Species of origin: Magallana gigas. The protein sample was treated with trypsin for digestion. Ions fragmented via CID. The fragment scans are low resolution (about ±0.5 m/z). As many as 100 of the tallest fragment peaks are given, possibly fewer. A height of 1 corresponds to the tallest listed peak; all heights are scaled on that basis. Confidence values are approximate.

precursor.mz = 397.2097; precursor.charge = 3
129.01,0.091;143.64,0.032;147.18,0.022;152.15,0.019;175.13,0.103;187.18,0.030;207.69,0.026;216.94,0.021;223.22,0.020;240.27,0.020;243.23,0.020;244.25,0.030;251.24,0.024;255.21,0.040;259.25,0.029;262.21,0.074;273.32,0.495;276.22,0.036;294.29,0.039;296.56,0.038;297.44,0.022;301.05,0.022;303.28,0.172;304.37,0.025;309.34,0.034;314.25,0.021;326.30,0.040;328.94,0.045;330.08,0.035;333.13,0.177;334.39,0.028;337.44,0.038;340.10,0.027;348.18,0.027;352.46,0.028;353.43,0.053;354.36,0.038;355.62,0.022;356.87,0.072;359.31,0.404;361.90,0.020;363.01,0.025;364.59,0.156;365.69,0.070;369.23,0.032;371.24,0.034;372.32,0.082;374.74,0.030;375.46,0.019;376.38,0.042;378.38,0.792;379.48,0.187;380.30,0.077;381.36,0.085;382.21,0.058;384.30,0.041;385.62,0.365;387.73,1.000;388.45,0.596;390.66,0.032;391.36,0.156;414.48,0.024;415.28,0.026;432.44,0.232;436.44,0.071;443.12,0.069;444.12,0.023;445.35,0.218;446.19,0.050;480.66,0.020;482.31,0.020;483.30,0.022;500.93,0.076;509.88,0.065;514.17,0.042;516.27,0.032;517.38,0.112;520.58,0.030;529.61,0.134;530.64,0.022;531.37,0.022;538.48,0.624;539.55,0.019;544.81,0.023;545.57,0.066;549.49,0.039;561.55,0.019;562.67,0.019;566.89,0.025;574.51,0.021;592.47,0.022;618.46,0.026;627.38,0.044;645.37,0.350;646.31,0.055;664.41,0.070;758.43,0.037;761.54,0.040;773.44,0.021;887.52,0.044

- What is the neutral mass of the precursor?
  Multiplying (m/z − 1.00728) by 3 gives a neutral mass of 1188.607 Da.

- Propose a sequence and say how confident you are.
  #1 GGGEKSELEKR | 0.99

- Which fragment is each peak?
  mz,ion
175.13,y1
303.28,y2
432.44,y3
273.32,y4²⁺
761.54,y6
381.36,y6²⁺
445.35,y7²⁺
538.48,y9²⁺
359.31,y9³⁺
378.38,y10³⁺
516.27,b6
645.37,b7
758.43,b8
887.52,b9
529.61,y9-H2O²⁺
372.32,y6-H2O²⁺ or y10-H2O³⁺
391.36,precursor-H2O³⁺
646.31,b7 M+1

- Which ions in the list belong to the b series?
  b6, b7, b8 and b9.

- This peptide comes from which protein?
  Heat shock protein 60 (A0A8W8MC43), residues 357 to 367 (other genes whose proteins hold it: 3).

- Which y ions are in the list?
  y1, y2, y3, y4, y6, y7, y9 and y10.